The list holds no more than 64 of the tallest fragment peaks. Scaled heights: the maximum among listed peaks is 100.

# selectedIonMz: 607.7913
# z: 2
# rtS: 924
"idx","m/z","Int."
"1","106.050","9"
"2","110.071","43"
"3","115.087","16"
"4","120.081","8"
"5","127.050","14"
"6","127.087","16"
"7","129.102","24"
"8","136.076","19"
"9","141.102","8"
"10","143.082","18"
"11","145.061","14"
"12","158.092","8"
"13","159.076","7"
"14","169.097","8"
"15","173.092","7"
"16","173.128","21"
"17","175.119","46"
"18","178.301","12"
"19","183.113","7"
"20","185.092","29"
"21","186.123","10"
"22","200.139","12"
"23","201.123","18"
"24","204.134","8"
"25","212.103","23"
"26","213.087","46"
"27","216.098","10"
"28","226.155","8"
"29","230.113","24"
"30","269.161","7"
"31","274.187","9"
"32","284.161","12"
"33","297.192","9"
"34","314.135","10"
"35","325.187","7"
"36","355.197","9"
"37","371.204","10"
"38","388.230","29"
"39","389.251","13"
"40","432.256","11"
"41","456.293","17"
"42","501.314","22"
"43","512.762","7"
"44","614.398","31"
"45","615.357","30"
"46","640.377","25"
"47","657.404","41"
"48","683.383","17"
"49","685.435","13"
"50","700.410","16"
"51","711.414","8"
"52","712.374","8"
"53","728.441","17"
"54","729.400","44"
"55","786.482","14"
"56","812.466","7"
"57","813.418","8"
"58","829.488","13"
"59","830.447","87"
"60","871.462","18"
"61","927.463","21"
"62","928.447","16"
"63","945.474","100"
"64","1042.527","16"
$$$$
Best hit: GDPDTNNINVR
Assignment confidence: 99%
Alternative assignments: none close
Modifications: none
Mass error: -0.6 ppm
Explained intensity: 40%
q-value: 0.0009
Protein: Dystroglycan 1 (O3P69_012857, A0AAW0TTL6)
Residues: 561-571
Observed mass: 1213.568 Da
Residues whose order the peaks leave open: G1-D2
Fragment assignments: {"a2": 145.061, "y1-NH3": 158.092, "y1": 175.119, "y2": 274.187, "int(PDT)": 314.135, "y3-NH3": 371.204, "y3": 388.230, "y4": 501.314, "y9-H2O^2+": 512.762, "y5": 615.357, "y6-NH3": 712.374, "y6": 729.400, "y7-NH3": 813.418, "y7": 830.447, "y8-H2O": 927.463, "y8-NH3": 928.447, "y8": 945.474, "y9": 1042.527}

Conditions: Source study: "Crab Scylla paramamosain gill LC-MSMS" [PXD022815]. Organism: Scylla paramamosain. Digestion was done with trypsin. MS instrument: Orbitrap Fusion Lumos | fragmentation: HCD.